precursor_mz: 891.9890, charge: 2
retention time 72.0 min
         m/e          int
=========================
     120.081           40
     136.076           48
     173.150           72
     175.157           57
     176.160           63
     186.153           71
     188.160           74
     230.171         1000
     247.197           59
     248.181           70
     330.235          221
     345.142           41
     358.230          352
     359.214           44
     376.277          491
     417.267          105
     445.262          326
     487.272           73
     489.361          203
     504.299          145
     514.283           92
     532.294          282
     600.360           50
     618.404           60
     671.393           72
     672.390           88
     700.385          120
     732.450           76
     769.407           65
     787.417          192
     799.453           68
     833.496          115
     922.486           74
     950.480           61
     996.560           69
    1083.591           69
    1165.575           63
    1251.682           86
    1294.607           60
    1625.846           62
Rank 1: (tmt)-QSSPASYTNELK(tmt)
How sure: high
PTMs: a TMT 6/10/11-plex tag on the N-terminus and a TMT 6/10/11-plex tag on K12
Molecular formula: C72[13C]8H129N17[15N]2O26
Monoisotopic mass: 1781.9565 Da
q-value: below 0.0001
Protein's organism: Mus musculus
Order not shown by the fragments: P4-A5
Fragment assignments: 136.076 Y immonium, 230.171 cleaved tag, 330.235 a1, 345.142 TNE internal, 358.230 b1, 376.277 y1, 417.267 a2, 445.262 b2, 489.361 y2, 504.299 a3, 514.283 b3-18, 532.294 b3, 618.404 y3, 672.390 a5, 700.385 b5, 732.450 y4, 769.407 b6-18, 787.417 b6, 833.496 y5, 922.486 a7, 950.480 b7, 996.560 y6, 1083.591 y7, 1165.575 b9, 1251.682 y9, 1294.607 b10

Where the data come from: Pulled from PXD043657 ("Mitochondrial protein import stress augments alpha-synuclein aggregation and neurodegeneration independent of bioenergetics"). organism=Mus musculus. Sample details: material: spinal cord, Triton X-100 insoluble fraction; extract: 0.5% Triton X-100 insoluble fraction. The proteins were cleaved with trypsin. What were the spectra measured on? Orbitrap Fusion Lumos.